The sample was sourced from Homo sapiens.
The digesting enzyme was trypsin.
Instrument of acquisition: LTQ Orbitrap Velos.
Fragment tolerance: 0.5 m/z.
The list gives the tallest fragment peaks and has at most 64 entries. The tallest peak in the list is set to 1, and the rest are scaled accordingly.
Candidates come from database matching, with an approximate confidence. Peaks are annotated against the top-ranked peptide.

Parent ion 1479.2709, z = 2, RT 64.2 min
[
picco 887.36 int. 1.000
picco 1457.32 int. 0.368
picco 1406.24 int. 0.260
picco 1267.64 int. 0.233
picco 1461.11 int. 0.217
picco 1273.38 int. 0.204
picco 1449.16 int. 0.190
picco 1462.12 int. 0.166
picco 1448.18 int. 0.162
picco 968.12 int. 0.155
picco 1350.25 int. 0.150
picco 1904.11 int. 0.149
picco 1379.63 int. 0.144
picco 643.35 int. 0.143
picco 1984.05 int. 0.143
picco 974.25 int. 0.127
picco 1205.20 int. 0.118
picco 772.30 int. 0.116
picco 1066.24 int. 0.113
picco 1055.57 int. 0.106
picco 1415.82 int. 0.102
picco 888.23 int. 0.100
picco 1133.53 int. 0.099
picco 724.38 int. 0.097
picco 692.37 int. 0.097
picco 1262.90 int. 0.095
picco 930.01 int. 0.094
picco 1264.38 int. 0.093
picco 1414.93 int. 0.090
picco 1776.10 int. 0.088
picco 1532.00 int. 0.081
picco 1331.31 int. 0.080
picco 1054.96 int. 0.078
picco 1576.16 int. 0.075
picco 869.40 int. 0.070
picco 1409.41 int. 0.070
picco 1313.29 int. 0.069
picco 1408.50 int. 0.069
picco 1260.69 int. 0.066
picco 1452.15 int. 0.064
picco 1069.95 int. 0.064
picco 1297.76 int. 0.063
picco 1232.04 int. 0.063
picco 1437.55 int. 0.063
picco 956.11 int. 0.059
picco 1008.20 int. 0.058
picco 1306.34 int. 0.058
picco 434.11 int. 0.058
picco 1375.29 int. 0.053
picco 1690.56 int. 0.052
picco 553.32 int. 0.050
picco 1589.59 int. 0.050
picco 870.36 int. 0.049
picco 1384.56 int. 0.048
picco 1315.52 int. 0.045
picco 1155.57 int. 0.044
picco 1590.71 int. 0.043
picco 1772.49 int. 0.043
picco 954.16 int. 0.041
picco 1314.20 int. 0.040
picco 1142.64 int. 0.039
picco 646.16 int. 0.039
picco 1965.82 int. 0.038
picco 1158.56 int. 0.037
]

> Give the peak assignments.
ion	m/z
y_6	692.37
y_9	1055.57
y_11	1267.64
y_17	1984.05
y_20++	1158.56
b_5	643.35
b_6	772.30
b_7	887.36
b_8	974.25
b_13	1589.59
b_19++	1133.53
b_7-H2O	869.40
b_12-H2O	1408.50
b_24++ or y_24-H2O++	1406.24
b_7 iso1	888.23
b_12-H2O iso1	1409.41
b_13 iso1	1590.71

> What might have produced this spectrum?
{"KRNEDEDSPNKLYTLVTYVPVTTFK": "firm, 99%"}